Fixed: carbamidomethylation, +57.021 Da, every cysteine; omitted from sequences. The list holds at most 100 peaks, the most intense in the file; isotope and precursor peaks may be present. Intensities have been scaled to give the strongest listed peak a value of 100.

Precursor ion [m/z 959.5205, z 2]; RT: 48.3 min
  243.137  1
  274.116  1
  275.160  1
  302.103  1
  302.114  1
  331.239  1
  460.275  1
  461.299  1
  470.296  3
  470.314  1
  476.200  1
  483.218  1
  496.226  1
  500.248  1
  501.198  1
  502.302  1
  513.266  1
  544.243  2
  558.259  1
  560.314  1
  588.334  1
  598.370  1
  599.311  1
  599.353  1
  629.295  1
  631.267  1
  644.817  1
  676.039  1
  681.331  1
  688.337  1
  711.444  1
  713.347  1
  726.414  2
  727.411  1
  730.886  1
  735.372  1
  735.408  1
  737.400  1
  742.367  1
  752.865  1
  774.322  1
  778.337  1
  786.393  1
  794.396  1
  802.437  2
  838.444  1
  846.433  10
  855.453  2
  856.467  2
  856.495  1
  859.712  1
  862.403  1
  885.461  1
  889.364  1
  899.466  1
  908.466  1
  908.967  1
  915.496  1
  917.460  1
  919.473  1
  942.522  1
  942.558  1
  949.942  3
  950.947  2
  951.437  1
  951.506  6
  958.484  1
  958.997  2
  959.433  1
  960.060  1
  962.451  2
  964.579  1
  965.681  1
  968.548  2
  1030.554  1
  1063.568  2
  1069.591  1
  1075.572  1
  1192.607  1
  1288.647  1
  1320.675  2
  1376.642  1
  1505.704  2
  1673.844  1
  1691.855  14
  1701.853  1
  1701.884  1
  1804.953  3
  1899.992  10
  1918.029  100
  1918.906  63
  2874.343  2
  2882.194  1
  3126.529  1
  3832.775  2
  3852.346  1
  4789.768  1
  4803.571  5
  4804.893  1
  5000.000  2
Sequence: IIKDQQEITNFQELAK [very strong]
Modifications: none | Chemical formula: C85H140N22O28 | Calculated monoisotopic mass: 1917.0207 Da | Error: +3.0 ppm | Bond coverage: 12 of 15 | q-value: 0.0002 | Order not shown by the fragments: K3-D4, L14-K16
Fragment assignments: parent = 1918.029, y14 = 1691.855, y14^2 = 846.433, b8-17 = 951.506, y15 = 1804.953, b4 = 470.296, b8 = 968.548, y9 = 1063.568, b6 = 726.414, b7 = 855.453, y11 = 1320.675, b6 isotope = 727.411, y10 = 1192.607, y5 = 588.334, y14-18 = 1673.844, y6 = 735.408, y3 = 331.239, b9 = 1069.591, b13^2 = 794.396, y4 = 460.275, internal KDQQ = 500.248

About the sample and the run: The sample was prepared from Adineta vaga. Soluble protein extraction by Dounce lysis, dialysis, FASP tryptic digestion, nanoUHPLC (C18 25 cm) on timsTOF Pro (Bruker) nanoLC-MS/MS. Sample conditions: material: whole animal soluble protein extract. Protein digestion was performed with trypsin. The spectra were recorded on timsTOF Pro.